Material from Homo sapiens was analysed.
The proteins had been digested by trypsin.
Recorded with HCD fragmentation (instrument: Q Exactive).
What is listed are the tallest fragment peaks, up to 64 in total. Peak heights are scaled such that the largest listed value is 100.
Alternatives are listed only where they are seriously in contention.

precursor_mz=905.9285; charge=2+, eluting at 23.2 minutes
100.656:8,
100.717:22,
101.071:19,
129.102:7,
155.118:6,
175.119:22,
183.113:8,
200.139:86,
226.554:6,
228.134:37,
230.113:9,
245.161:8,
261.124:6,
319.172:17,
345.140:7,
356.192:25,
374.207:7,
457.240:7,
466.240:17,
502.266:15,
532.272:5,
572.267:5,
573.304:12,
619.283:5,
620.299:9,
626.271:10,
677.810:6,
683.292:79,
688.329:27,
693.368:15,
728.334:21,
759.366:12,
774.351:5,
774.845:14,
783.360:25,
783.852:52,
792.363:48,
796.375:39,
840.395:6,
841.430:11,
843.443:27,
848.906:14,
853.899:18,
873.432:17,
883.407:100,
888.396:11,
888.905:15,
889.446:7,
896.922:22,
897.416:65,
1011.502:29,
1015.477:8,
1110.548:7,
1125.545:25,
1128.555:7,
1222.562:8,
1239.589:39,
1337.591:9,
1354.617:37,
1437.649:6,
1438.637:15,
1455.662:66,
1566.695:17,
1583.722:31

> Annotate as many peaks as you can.
y1+ +R 175.119, y3+ +GS 319.172, y4+ +F 466.240, y5+ +C[Carbamidomethyl] 626.271, y6+ +G 683.292, y7+ +I 796.375, y8+ +S 883.407, y9+ +K 1011.502, y10+ +N 1125.545, y11+ +N 1239.589, y11++ 620.299, y12+ +D 1354.617, y12++ 677.810, y13+ +T 1455.662, y13++ 728.334, y14+ +Q 1583.722, y14++ 792.363, y15++ +I 848.906, b2+ +NI 228.134, b3+ +Q 356.192, b4+ +T 457.240, b5+ +D 572.267, b9+ 1015.477, b10+ +I 1128.555, y11-NH3+ 1222.562, y12-NH3+ 1337.591, y13-H2O+ 1437.649, y13-NH3+ 1438.637, y14-NH3+ 1566.695, y14-H2O++ 783.360, y14-NH3++ 783.852, y15-NH3++ 840.395, b10-H2O+ 1110.548, a2+ 200.139, p-H2O++ 896.922, p-NH3++ 897.416, internal-QT 230.113, internal-QTD 345.140, imm(Q) 101.071

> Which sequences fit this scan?
1. NIQTDNNKSIGC[Carbamidomethyl]FGSR	0.99

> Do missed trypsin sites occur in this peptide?
The missed-cleavage count is 1, with no cut after K8.

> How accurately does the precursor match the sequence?
The m/z calculates to 905.9287, so the error is -0.2 ppm.

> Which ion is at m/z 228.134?
The peak at m/z 228.134 is assigned to b2+, which represents the first 2 residues (NI), charge 1+.

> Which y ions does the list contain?
y1, y3, y4, y5, y6, y7, y8, y9, y10, y11, y12, y13, y14 and y15.